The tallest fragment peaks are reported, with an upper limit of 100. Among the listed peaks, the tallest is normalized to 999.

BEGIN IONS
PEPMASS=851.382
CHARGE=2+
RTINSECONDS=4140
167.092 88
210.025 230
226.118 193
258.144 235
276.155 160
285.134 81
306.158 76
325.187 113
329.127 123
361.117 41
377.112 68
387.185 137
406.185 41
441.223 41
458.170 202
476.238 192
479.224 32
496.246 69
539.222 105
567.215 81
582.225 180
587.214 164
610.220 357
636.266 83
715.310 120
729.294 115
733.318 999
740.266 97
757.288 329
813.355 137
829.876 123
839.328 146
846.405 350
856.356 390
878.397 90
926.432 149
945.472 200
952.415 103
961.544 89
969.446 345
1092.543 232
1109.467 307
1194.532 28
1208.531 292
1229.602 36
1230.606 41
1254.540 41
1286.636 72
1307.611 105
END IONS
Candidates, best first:
1. [+43.0058]-DEQGHFVLPC[+57.0215]AEEK | very likely
PTMs: carbamylation on the N-terminus and carbamidomethylation on C10 | Calculated mass: 1700.7464 Da | Cleavages seen: 9 of 13 | Neutral mass: 1700.749 Da | Order not fixed by the main ion series: D1-Q3, A11-E12, E13-K14
Fragment assignments: 258.14 is y2-H2O, 276.16 is y2, 285.13 is internal-HF, 329.13 is internal-PC[+57.0215]A, 361.12 is internal-C[+57.0215]AE, 387.19 is y3-H2O, 441.22 is internal-GHFV, 458.17 is internal-PC[+57.0215]AE, 476.24 is y4, 582.23 is a5, 587.21 is internal-PC[+57.0215]AEE, 610.22 is b5, 636.27 is y5, 715.31 is y6-H2O, 729.29 is a6, 733.32 is y6, 740.27 is b6-NH3, 757.29 is b6, 839.33 is b7-NH3, 846.41 is y7, 856.36 is b7, 945.47 is y8, 952.42 is b8-NH3, 969.45 is b8, 1092.54 is y9, 1208.53 is b10-H2O, 1229.60 is y10, 1230.61 is y10 isotope, 1286.64 is y11

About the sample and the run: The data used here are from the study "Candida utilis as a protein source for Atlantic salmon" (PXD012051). Sample: Salmo salar. Experimental condition: material: blood plasma. Digestion enzyme: trypsin. MS/MS acquired on Q Exactive.